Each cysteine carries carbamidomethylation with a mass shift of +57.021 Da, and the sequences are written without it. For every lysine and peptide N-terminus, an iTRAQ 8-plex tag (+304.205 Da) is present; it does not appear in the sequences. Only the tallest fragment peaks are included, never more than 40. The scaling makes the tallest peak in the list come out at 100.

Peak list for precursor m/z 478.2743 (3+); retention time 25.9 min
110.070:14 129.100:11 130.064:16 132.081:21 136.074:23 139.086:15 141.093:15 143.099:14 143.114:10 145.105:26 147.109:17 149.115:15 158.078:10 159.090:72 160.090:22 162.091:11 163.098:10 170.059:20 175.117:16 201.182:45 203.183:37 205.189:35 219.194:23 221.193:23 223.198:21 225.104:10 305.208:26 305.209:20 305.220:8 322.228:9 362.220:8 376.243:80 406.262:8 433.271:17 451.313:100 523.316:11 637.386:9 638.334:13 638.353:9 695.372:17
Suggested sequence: AFDGTWK
Est. probability: 99%
Chemical formula: C53[13C]14H101N15[15N]2O17 | Precursor error: +2.7 ppm | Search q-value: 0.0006 | Protein: Fatty acid-binding protein, intestinal (FABP2, A0ABI7XLR3) | Protein positions: 2-8 | Measured neutral mass: 1431.801 Da
Fragment matches:
110.070 14 unknown
129.100 11 unknown
130.064 16 unknown
132.081 21 unknown
136.074 23 unknown
139.086 15 unknown
141.093 15 unknown
143.099 14 unknown
143.114 10 unknown
145.105 26 unknown
147.109 17 unknown
149.115 15 unknown
158.078 10 unknown
159.090 72 imm(W)
160.090 22 unknown
162.091 11 unknown
163.098 10 unknown
170.059 20 unknown
175.117 16 unknown
201.182 45 unknown
203.183 37 unknown
205.189 35 unknown
219.194 23 unknown
221.193 23 unknown
223.198 21 unknown
225.104 10 unknown
305.208 26 unknown
305.209 20 tag ion
305.220 8 unknown
322.228 9 unknown
362.220 8 unknown
376.243 80 b1
406.262 8 unknown
433.271 17 unknown
451.313 100 y1
523.316 11 b2
637.386 9 y2
638.334 13 unknown
638.353 9 b3
695.372 17 b4

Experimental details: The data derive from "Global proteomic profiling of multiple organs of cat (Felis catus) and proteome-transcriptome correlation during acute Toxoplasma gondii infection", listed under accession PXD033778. The sample is from Felis catus. Tissue lysed in urea/thiourea, trypsin digestion, 8-plex iTRAQ labelling, SCX into 20 fractions, nanoLC on C18, TripleTOF 5600 data-dependent acquisition. Protease used: trypsin. Spectra from TripleTOF 5600.